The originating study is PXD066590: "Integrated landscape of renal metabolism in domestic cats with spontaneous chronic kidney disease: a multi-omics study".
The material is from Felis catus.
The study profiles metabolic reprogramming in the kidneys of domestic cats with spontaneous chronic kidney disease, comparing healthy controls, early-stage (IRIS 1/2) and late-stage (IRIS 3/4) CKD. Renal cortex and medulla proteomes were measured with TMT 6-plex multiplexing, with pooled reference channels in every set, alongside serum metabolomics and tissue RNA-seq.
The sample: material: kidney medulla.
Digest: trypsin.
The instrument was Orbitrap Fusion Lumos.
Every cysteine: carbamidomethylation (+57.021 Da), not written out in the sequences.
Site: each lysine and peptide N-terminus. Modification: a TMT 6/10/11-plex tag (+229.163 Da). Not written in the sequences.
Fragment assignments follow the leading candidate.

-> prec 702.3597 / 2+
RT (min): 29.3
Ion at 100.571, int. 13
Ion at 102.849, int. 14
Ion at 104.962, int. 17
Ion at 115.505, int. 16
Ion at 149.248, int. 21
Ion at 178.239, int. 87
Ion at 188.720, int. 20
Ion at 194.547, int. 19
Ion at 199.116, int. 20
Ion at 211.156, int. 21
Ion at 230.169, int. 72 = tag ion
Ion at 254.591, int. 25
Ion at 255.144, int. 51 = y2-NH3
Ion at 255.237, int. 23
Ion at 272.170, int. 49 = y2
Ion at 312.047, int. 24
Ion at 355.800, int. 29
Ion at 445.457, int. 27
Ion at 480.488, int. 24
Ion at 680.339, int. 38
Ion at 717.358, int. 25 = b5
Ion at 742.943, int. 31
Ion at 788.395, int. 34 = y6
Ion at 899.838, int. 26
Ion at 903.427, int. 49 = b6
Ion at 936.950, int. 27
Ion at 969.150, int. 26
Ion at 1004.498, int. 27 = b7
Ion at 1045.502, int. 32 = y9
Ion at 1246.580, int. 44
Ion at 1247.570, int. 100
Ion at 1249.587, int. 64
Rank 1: EGAETWTQPR (99%)
Modifications: only the fixed ones; Calculated monoisotopic mass: 1402.7044 Da; Precursor mass error: +0.3 ppm; Explained intensity: 31%; Bonds covered: 6 of 9; Protein match: PDZ domain-containing protein (PDZK1, A0ABI7ZKX1); Location: 200-209; Measured neutral mass: 1402.705 Da; Residues whose order the peaks leave open: G2-E4, P9-R10